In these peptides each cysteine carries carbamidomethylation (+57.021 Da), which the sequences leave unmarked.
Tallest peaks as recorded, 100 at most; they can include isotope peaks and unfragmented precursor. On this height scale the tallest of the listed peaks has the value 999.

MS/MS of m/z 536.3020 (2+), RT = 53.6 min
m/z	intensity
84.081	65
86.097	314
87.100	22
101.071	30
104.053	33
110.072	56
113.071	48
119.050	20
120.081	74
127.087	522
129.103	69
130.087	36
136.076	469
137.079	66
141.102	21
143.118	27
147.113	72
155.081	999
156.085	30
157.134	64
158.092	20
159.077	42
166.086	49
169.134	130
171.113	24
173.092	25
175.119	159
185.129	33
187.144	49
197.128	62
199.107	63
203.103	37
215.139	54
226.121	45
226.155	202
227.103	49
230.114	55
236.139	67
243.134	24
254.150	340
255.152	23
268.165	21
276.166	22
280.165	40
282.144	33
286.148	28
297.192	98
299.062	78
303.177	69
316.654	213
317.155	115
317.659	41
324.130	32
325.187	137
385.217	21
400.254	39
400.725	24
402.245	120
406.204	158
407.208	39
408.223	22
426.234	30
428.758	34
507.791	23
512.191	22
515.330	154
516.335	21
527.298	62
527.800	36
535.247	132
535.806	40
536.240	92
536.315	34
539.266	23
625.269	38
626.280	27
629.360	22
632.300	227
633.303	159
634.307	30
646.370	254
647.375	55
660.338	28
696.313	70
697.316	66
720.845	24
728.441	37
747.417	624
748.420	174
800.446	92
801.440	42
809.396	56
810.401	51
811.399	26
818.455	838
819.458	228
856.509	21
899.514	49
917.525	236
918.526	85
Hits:
1. GPVATMLVQR [very high, 99%]
Elemental formula: C46H82N14O13S | Bonds covered: 9 of 9 | Measured neutral mass: 1070.589 Da
Matched peaks: b2 = 155.081 | y7 = 818.455 | y6 = 747.417 | a2 = 127.087 | b3 = 254.150 | imm L/I = 86.097 | y5 = 646.370 | y8 = 917.525 | y7 isotope = 819.458 | a3 = 226.155 | y6 isotope = 748.420 | y1 = 175.119 | y4 = 515.330 | b4 = 325.187 | internal PV-28 = 169.134 | y3 = 402.245 | a4 = 297.192 | y7-18 = 800.446 | y8 isotope = 918.526 | y2 = 303.177 | b3-18 = 236.139 | internal PV = 197.128 | precursor-18^2 = 527.298 | y5 isotope = 647.375 | y8-18 = 899.514 | precursor-18^2 isotope = 527.800 | imm M = 104.053 | b2 isotope = 156.085 | imm Q = 101.071 | b5 = 426.234 | y2-17 = 286.148 | internal VA-28 = 143.118 | internal AT = 173.092 | internal VA = 171.113 | y7-18^2 = 400.725 | y9^2 = 507.791 | b3 isotope = 255.152 | b6-18 = 539.266 | imm L/I isotope = 87.100 | b5-18 = 408.223 | internal PVA = 268.165 | y3-17 = 385.217 | y4 isotope = 516.335 | y1-17 = 158.092

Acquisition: The specimen is from Methylocystis hydrogenophila. The sample: strain: SC2; material: cells. Enzyme: trypsin. Instrument | Q Exactive.